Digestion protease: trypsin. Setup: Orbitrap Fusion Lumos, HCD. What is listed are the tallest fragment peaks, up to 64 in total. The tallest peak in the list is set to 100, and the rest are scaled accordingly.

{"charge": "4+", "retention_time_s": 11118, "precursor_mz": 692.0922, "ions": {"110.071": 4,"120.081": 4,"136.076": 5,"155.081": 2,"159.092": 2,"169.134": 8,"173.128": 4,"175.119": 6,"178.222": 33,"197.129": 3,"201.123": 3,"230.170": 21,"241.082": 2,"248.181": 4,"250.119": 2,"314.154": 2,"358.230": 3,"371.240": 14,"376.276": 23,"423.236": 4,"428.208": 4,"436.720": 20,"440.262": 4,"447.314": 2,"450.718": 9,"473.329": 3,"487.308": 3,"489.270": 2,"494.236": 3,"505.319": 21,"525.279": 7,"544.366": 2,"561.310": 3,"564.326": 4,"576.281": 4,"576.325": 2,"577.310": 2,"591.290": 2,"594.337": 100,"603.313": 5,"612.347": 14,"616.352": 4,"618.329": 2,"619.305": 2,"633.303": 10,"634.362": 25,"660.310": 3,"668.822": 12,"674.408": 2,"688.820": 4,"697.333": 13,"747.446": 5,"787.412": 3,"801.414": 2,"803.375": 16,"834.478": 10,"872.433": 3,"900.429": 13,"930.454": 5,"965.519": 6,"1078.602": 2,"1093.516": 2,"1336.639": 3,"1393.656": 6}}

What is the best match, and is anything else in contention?
[TMT6plex]-QMNMS[Phospho]PPPGNAGPVIMSLEEK[TMT6plex], secure

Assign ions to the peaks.
y3 634.362, y1 376.276, intact tag 230.170, y2 505.319, b5-H3PO4 803.375, b6-H3PO4 900.429, y5 834.478, b12-H3PO4 1393.656, y6 965.519, y4 747.446, b3 603.313, y3-H2O 616.352, internal PPGNAG 494.236, y2-H2O 487.308, b1 358.230, b11-H3PO4 1336.639, b2 489.270, y7 1078.602

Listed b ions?
b1, b2 and b3.